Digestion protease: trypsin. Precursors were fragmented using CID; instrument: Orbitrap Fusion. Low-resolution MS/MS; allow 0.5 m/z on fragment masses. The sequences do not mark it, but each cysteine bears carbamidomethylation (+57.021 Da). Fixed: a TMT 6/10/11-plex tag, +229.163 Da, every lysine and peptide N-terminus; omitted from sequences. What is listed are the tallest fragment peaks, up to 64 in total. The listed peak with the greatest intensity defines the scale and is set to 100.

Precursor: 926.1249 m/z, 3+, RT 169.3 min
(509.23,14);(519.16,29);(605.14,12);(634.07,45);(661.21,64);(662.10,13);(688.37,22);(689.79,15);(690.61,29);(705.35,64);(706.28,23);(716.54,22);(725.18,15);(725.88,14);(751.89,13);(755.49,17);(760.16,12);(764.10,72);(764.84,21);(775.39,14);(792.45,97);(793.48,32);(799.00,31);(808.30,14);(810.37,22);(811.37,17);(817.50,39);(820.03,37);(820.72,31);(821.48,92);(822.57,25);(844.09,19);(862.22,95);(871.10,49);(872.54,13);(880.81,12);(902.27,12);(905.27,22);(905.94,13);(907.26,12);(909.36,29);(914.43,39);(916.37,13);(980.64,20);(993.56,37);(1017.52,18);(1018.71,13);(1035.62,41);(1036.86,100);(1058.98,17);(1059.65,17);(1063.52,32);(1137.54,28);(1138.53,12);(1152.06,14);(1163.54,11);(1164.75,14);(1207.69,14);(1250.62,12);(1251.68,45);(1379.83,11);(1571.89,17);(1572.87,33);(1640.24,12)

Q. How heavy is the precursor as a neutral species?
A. The m/z less the proton mass (1.00728), all multiplied by 3, is 2775.353 Da.

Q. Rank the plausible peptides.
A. DYTLVTIGDDGFLTLMSADNETR
Confidence: high, 99%

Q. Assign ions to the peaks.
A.
- y4 or y9(2+), 519.16
- y6-NH3, 688.37
- b11(2+) or y12-H2O(2+), 690.61
- y6, 705.35
- y6+i, 706.28
- b12(2+), 764.10
- y7-NH3, 775.39
- y7, 792.45
- y7+i, 793.48
- b13(2+), 820.72
- b5, 821.48
- b5+i, 822.57
- b14(2+), 871.10
- b7-H2O, 1017.52
- b7-H2O+i, 1018.71
- b7, 1035.62
- b17(2+), 1036.86
- y10, 1137.54
- y10+i, 1138.53
- b9, 1207.69
- y11, 1250.62
- b11, 1379.83

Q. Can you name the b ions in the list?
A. b5, b7, b9, b11, b12, b13, b14 and b17.

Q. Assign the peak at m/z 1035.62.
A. You are looking at b7 at m/z 1035.62, which corresponds to the first 7 residues (DYTLVTI), charge 1+.

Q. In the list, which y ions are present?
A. y6, y7, y10 and y11.

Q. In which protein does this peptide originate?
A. Eukaryotic translation initiation factor 5A (PAPYR_5314, A0ABQ8UHU4), residues 91 to 113.